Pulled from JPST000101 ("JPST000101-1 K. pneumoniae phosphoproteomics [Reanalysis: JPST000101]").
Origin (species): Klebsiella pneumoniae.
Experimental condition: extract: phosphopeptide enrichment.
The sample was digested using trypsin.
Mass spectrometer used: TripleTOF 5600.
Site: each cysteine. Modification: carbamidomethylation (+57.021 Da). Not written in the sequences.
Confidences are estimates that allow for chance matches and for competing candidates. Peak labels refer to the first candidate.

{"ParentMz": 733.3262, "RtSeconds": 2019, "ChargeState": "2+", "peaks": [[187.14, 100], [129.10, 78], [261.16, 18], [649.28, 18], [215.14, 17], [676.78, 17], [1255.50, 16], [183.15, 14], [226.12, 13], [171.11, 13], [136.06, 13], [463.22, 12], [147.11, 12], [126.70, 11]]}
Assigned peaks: 147.11: y1 +K, 261.16: y2 +N, 463.22: y4 +SD, 649.28: y6 +GE, 1255.50: y11, 676.78: y12++ +P, 129.10: y1-H2O, 183.15: a2
Best hit: LPTDFNEGESDNK, very high, 99%
Mods: none; Mass error: +0.7 ppm; Intensity explained: 53%; Bonds covered: 6 of 12; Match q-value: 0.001